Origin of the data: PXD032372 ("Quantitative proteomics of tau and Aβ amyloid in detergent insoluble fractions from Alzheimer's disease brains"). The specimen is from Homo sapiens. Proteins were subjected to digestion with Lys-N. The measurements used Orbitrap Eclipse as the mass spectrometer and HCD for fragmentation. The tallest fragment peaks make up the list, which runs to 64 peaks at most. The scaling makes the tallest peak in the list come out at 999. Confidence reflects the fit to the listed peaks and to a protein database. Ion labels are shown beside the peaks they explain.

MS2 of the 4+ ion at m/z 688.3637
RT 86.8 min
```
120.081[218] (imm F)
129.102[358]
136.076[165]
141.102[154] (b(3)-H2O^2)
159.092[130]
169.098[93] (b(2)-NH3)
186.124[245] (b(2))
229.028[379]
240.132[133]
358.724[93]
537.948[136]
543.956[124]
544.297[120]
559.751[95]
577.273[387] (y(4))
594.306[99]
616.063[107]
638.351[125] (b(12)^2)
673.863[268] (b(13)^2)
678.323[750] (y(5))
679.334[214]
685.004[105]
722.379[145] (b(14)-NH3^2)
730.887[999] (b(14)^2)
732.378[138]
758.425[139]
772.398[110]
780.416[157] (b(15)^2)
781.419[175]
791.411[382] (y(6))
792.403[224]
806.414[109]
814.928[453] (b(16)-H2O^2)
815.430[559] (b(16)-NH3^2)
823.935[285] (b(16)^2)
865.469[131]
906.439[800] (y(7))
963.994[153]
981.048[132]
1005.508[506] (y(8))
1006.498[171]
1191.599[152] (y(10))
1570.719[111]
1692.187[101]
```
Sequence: GKLTGM(ox)AFRVPTANVSVVDLTC(cam)RLE
Posterior probability: 0.80
Could also be: (cam)-KLTGM(ox)AFRVPTANVSVVDLTC(cam)RLE (0.05)